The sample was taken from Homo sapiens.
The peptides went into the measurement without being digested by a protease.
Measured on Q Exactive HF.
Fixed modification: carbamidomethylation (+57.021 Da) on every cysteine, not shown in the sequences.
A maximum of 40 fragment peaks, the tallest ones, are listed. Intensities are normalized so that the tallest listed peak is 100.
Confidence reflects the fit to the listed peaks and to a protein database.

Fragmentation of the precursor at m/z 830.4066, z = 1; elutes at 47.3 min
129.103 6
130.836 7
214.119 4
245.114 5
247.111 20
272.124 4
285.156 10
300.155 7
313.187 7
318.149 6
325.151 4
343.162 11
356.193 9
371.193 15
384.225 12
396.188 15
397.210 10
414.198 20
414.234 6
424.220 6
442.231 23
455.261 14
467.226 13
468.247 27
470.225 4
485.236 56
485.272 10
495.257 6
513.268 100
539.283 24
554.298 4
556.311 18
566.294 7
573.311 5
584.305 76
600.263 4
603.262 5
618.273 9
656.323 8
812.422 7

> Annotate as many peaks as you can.
  214.119 internal-AAA
  247.111 y2
  272.124 internal-EAA
  300.155 internal-AVE
  318.149 y3
  343.162 internal-EAAA
  371.193 b4
  414.234 a5
  424.220 b5-H2O
  442.231 b5
  485.272 a6
  495.257 b6-H2O
  513.268 b6
  556.311 a7
  566.294 b7-H2O
  584.305 b7

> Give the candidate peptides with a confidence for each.
AAVEAAAPM
How sure: secure

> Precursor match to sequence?
Compared with the calculated m/z (830.4077), the error amounts to -1.3 ppm.